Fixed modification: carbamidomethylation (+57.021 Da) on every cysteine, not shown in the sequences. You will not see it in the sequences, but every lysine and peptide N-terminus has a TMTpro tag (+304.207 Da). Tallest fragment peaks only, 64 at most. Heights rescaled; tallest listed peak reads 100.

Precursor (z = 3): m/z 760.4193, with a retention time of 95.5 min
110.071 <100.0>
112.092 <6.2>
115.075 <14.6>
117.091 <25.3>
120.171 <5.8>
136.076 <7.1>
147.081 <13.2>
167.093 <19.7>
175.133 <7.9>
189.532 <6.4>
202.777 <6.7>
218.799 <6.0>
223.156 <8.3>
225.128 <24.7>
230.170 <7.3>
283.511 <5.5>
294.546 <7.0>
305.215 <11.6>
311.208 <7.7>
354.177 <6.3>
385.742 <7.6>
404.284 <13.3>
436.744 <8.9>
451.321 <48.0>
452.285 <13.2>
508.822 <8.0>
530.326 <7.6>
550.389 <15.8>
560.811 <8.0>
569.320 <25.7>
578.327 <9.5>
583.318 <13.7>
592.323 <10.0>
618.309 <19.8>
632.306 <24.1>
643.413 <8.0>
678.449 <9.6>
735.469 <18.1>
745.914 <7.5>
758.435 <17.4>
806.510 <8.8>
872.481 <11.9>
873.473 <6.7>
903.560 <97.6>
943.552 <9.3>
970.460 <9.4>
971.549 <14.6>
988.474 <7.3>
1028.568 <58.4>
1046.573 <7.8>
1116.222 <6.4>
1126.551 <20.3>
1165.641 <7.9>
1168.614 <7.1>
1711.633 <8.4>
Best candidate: VGS(ph)LDNVGHLPAGGAVK
ID confidence: firm
Modifications: phosphorylation on S3 | Mass error: +1.3 ppm | Backbone bonds with an ion: 10 of 16 | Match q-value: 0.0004 | Taxon: Homo sapiens | Precursor neutral mass: 2278.236 Da
Fragment ions:
110.071 → immonium H
305.215 → tag ion
354.177 → internal-PAGGA
404.284 → b1+
451.321 → y1+
452.285 → y7++
508.822 → y8++
530.326 → b3-H3PO4+
550.389 → y2+
583.318 → b9-H3PO4++
632.306 → b9++
643.413 → b4-H3PO4+
678.449 → y4+
735.469 → y5+
758.435 → b5-H3PO4+
806.510 → y6+
872.481 → b6-H3PO4+
903.560 → y7+
970.460 → b6+
971.549 → b7-H3PO4+
1028.568 → b8-H3PO4+
1126.551 → b8+
1165.641 → b9-H3PO4+

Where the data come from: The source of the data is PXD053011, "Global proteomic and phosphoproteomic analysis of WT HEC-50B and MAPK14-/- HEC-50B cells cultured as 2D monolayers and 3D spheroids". The material is from Homo sapiens. Conditions of this sample: strain: HEC-50B; material: cells; time: 12 days culture; extract: phosphopeptides (Fe-NTA enrichment); mixed conditions: wild type and MAPK14 knockout, 2D monolayer and 3D spheroid; fraction: 2. Protease used: trypsin. The spectra come from Orbitrap Exploris 480, and fragmentation was by HCD.